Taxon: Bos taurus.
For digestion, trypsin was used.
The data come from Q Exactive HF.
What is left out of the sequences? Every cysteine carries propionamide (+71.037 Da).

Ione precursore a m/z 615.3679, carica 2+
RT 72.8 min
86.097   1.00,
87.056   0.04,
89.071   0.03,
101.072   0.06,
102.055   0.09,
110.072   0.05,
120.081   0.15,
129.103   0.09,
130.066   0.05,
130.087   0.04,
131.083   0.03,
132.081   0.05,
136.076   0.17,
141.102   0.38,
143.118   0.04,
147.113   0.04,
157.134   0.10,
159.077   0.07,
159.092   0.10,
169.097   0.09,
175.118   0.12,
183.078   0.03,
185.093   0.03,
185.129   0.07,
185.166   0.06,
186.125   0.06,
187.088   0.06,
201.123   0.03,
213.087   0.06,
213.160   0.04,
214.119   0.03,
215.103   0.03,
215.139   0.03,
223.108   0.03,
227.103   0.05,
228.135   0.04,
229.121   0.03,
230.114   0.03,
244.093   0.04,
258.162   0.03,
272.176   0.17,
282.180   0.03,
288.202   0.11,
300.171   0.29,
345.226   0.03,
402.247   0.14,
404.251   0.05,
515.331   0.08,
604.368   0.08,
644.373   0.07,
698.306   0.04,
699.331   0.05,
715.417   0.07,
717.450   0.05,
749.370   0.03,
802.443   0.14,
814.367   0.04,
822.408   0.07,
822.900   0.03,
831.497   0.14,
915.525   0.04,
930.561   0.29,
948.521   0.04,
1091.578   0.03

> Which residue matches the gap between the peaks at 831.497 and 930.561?
That is a gap of 99.064, so it matches valine (V) (residue mass 99.068).

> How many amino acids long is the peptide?
Peptide length = 11 residues.

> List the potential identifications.
* IWVNISLSGIK [very strong]

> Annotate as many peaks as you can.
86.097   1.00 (L/I immonium),
87.056   0.04 (N immonium),
89.071   0.03 (n/a),
101.072   0.06 (n/a),
102.055   0.09 (n/a),
110.072   0.05 (n/a),
120.081   0.15 (n/a),
129.103   0.09 (y1-H2O+),
130.066   0.05 (n/a),
130.087   0.04 (y1-NH3+),
131.083   0.03 (n/a),
132.081   0.05 (n/a),
136.076   0.17 (n/a),
141.102   0.38 (n/a),
143.118   0.04 (n/a),
147.113   0.04 (y1+),
157.134   0.10 (n/a),
159.077   0.07 (n/a),
159.092   0.10 (W immonium),
169.097   0.09 (n/a),
175.118   0.12 (n/a),
183.078   0.03 (n/a),
185.093   0.03 (n/a),
185.129   0.07 (n/a),
185.166   0.06 (n/a),
186.125   0.06 (internal VN-CO),
187.088   0.06 (n/a),
201.123   0.03 (internal IS),
213.087   0.06 (n/a),
213.160   0.04 (n/a),
214.119   0.03 (internal VN),
215.103   0.03 (n/a),
215.139   0.03 (n/a),
223.108   0.03 (n/a),
227.103   0.05 (n/a),
228.135   0.04 (internal NI),
229.121   0.03 (n/a),
230.114   0.03 (n/a),
244.093   0.04 (n/a),
258.162   0.03 (n/a),
272.176   0.17 (a2+),
282.180   0.03 (n/a),
288.202   0.11 (n/a),
300.171   0.29 (b2+),
345.226   0.03 (n/a),
402.247   0.14 (n/a),
404.251   0.05 (y4+),
515.331   0.08 (n/a),
604.368   0.08 (y6+),
644.373   0.07 (n/a),
698.306   0.04 (n/a),
699.331   0.05 (n/a),
715.417   0.07 (n/a),
717.450   0.05 (y7+),
749.370   0.03 (n/a),
802.443   0.14 (n/a),
814.367   0.04 (n/a),
822.408   0.07 (n/a),
822.900   0.03 (n/a),
831.497   0.14 (y8+),
915.525   0.04 (n/a),
930.561   0.29 (y9+),
948.521   0.04 (n/a),
1091.578   0.03 (n/a)
Probable second peptide in the scan: ALEEQNELLSAELGGLR/3 at m/z 614.66, with y1+ 175.118, b2+ 185.129, y2+ 288.202, y3+ 345.226, y4+ 402.247, y5+ 515.331, y6+ 644.373, y8+ 802.443, y9+ 915.525